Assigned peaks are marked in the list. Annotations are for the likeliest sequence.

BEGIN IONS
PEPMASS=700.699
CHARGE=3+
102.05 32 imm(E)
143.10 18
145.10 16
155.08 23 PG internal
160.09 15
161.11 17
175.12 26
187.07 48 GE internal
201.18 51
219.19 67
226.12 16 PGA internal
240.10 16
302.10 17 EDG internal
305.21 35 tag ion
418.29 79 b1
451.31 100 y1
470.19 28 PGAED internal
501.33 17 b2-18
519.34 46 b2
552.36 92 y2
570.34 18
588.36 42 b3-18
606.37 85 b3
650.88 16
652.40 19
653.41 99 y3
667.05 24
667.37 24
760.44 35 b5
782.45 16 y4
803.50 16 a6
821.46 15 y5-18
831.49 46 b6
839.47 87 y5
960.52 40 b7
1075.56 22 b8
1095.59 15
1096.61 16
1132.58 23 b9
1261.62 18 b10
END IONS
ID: (itraq8)-LTSPGAEDGEGETTK(itraq8)
ID confidence: firm
Modifications: an iTRAQ 8-plex tag on the N-terminus and an iTRAQ 8-plex tag on K15 | Matched intensity: 75% | Backbone bonds with an ion: 13 of 14 | Neutral mass: 2099.075 Da

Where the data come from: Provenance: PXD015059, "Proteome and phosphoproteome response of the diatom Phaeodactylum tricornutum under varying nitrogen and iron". organism=Phaeodactylum tricornutum. Sample details: material: cells; fraction: fraction 2. Mass spectrometer used: LTQ Orbitrap Velos.